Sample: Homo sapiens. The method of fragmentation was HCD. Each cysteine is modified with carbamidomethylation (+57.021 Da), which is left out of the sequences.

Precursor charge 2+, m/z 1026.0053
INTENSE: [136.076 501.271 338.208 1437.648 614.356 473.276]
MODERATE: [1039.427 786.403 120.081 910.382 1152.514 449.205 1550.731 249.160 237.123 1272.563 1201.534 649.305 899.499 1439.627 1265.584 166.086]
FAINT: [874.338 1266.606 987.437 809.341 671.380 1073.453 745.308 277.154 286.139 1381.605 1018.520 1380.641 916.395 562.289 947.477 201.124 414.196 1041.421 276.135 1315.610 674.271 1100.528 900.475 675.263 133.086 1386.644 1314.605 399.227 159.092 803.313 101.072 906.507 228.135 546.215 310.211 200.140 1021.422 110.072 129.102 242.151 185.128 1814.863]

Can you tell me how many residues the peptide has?
A total of 17 residues.

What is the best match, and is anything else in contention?
#1 [-17.0265]-QILYLGDLLETCHFQAF (confidence 99%)

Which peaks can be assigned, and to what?
101.072 immonium Q; 110.072 immonium H; 120.081 immonium F; 136.076 immonium Y; 166.086 y1; 237.123 y2; 249.160 int. LY-CO; 276.135 int. FQ; 277.154 int. LY; 286.139 int. LGD; 310.211 a3; 338.208 b3; 399.227 int. LGDL; 449.205 int. YLGD; 473.276 a4; 501.271 b4; 546.215 int. TCHF; 614.356 b5; 649.305 y5; 671.380 b6; 786.403 b7; 809.341 y6; 899.499 b8; 910.382 y7; 1021.422 y8-H2O; 1039.427 y8; 1152.514 y9; 1265.584 y10; 1380.641 y11; 1437.648 y12; 1550.731 y13; 1814.863 b15